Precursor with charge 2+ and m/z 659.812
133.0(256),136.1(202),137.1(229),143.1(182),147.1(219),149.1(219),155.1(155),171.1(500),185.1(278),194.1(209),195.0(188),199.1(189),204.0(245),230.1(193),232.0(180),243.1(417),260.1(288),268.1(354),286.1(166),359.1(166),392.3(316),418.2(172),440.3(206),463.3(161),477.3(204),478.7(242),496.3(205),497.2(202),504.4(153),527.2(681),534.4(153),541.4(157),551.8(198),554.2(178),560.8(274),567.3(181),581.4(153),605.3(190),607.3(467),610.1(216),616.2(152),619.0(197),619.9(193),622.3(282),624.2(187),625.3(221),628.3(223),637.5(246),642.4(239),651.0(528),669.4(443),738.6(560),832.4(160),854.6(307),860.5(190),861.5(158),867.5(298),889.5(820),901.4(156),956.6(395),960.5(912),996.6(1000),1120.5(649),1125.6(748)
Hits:
  VVC(cam)AGYDNGDIK(+8) - 99%
Modified residues: carbamidomethylation on C3 and a heavy SILAC label on K12
Formula: C49[13C]6H87N13[15N]2O20S
Bonds covered: 9 of 11
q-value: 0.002
Source protein: Dynein axonemal assembly factor 10 (DNAAF10, Q96MX6)
Position in protein: 182-193
Protein's organism: Homo sapiens
Observed mass: 1317.609 Da
Stretches of unproven order: G9-D10
Fragment matches:
- 136.1: Imm-Y
- 137.1: y1-H2O
- 155.1: y1
- 171.1: a2
- 199.1: b2
- 268.1: y2
- 359.1: b3
- 440.3: y4
- 554.2: y5
- 560.8: y10²⁺
- 651.0: precursor-H2O²⁺
- 669.4: y6
- 832.4: y7
- 889.5: y8
- 960.5: y9
- 1120.5: y10

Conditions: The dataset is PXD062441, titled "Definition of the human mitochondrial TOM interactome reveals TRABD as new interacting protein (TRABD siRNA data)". Organism of origin: Homo sapiens. Proteolysis was carried out with trypsin. The instrument in this experiment was Orbitrap Ascend; ions were fragmented by HCD. Low-resolution MS/MS; allow 0.5 m/z on fragment masses.